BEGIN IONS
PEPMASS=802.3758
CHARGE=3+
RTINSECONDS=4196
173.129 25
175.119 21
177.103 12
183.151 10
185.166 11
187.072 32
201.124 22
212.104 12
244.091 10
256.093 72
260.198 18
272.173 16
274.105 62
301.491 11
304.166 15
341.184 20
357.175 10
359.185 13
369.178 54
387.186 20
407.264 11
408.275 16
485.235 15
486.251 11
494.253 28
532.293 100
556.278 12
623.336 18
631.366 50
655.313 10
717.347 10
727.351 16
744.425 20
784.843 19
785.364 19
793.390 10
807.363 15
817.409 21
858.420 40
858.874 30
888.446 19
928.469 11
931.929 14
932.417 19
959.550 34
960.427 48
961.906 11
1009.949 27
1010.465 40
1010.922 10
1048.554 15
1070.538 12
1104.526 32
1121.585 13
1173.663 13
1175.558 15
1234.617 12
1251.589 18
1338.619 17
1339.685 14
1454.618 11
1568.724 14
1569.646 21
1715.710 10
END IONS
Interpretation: DASIVGFFDDSFSEAH[Carbamidomethyl]SEFLK
Match probability: 0.90
Other possibilities: none in contention
Modified residues: carbamidomethylation on H16 | Monoisotopic mass: 2404.0859 Da | Taxon: Homo sapiens | Order taken from the database: D1-A2, S13-E14, S17-E18, L20-K21
Peak labels: 256.09 -> b3-H2O+ | 274.11 -> b3+ | 369.18 -> b4-H2O+ | 960.43 -> y16++ | 187.07 -> b2+ | 1104.53 -> y9+ | 1009.95 -> y17++ | 817.41 -> y6+ | 387.19 -> b4+ | 784.84 -> y13++ | 888.45 -> y7+ | 260.20 -> y2+ | 1251.59 -> y10+ | 623.34 -> y5+ | 1338.62 -> y11+ | 304.17 -> internal-VGF | 931.93 -> y15++ | 407.26 -> y3+ | 486.25 -> b5+

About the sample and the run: Source species: Homo sapiens. Conditions of this sample: material: kidney biopsy, formalin-fixed paraffin-embedded; clinical group: focal segmental glomerulosclerosis (children). Enzyme used for proteolysis: trypsin. Recorded with HCD fragmentation (instrument: Q Exactive HF).